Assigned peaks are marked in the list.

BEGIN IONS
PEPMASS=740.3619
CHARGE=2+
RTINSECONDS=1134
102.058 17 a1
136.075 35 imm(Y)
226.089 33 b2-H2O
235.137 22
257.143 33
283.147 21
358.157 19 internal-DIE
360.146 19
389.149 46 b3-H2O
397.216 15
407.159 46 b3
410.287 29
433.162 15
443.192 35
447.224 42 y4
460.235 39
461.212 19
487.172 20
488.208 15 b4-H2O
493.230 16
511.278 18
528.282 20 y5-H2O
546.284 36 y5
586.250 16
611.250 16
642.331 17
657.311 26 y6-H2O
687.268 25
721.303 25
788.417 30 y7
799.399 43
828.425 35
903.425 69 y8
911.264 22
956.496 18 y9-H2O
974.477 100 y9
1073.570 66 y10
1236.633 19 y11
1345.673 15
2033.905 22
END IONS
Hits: {"ENYVADIEVDGKQ": 0.99}
Mods: none | Molecular formula: C63H98N16O25 | Theoretical neutral mass: 1478.6889 Da | Error: +13.7 ppm | Bonds covered: 7 of 12 | Precursor neutral mass: 1478.709 Da | Order not fixed by the main ion series: E1-N2, I7-E8, D10-Q13

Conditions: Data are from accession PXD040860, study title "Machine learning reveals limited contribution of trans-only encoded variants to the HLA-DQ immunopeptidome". The origin of the sample is Homo sapiens. The sample: run type: fraction series; strain: IHW09063; material: HLA-homozygous B lymphoblastoid cells; medium: RPMI with 15% fetal bovine serum and sodium pyruvate; extract: HLA-DQ-bound peptides (SPVL3 antibody affinity eluate); fraction: RP-HPLC fraction 19. Protease treatment was omitted before the peptides were measured. Spectrometer: TripleTOF 5600.